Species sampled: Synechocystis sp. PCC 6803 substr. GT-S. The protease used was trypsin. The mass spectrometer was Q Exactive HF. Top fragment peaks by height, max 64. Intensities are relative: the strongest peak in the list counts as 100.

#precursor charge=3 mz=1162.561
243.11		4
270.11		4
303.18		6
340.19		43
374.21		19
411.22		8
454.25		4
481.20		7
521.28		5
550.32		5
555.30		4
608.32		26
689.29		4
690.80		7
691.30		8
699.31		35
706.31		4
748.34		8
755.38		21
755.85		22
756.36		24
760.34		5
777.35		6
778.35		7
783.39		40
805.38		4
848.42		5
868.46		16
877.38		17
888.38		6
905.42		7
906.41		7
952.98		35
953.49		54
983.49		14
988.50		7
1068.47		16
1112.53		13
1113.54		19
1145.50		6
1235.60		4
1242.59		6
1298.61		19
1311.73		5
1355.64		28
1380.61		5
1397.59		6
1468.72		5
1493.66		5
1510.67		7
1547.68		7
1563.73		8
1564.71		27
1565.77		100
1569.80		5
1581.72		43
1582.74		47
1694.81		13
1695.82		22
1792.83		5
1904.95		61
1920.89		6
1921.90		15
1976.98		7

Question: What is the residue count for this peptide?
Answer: It contains 32 residues.

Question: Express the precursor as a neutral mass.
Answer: From (m/z − 1.00728) × 3 we get 3484.661 Da.

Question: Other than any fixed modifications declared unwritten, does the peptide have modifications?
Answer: No reportable modification.

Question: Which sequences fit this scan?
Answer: GPDPNGPAAQYSNQLAPIEPLGWEDLFSFAQR, 99%

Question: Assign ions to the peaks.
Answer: 303.18 -> y2, 374.21 -> y3, 521.28 -> y4, 608.32 -> y5, 755.38 -> y6, 868.46 -> y7, 983.49 -> y8, 1112.53 -> y9, 1298.61 -> y10, 1355.64 -> y11, 1468.72 -> y12, 1565.77 -> y13, 783.39 -> y13(2+), 1694.81 -> y14, 1904.95 -> y16, 952.98 -> y16(2+), 988.50 -> y17(2+), 270.11 -> b3, 481.20 -> b5, 706.31 -> b8, 777.35 -> b9, 905.42 -> b10, 1068.47 -> b11, 1397.59 -> b14, 1510.67 -> b15, 1581.72 -> b16, 1920.89 -> b19, 689.29 -> b8-NH3, 888.38 -> b10-NH3, 1493.66 -> b15-NH3, 1563.73 -> b16-H2O, 1564.71 -> b16-NH3, 243.11 -> internal NQ, 340.19 -> internal PIE, 411.22 -> internal APIE, 454.25 -> internal PLGW, 953.49 -> y16(2+) isotope, 1582.74 -> b16 isotope, 1695.82 -> y14 isotope

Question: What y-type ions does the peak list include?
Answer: y2, y3, y4, y5, y6, y7, y8, y9, y10, y11, y12, y13, y14, y16 and y17.